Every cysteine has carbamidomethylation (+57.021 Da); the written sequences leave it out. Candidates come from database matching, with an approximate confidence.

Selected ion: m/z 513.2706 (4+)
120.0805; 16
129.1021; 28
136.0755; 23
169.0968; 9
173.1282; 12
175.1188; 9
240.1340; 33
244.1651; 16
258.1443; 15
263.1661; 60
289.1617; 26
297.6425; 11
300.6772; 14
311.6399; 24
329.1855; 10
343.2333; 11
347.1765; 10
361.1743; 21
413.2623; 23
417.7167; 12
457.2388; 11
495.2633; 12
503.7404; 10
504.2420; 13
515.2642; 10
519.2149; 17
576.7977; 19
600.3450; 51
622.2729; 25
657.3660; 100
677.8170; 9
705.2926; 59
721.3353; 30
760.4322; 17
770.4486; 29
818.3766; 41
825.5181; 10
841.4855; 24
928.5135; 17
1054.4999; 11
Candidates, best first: unknown
Neutral mass: 2049.053 Da

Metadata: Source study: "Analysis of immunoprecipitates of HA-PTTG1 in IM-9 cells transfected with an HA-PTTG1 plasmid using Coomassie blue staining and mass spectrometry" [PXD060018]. Derived from Homo sapiens. Anti-HA immunoprecipitation from IM-9 cells transfected with HA-PTTG1; SDS-PAGE, Coomassie-stained bands excised, alkylated, trypsin-digested; nano-LC-MS/MS on LTQ Orbitrap with 1100 HPLC. Recorded for this sample: strain: IM-9; material: cells; genotype: overexpression of HA-PTTG1; treatment: anti-HA immunoprecipitation (bait HA-PTTG1); extract: anti-HA agarose immunoprecipitate, SDS-PAGE gel bands. Proteolysis was carried out with trypsin. The instrument in this experiment was LTQ Orbitrap; ions were fragmented by HCD.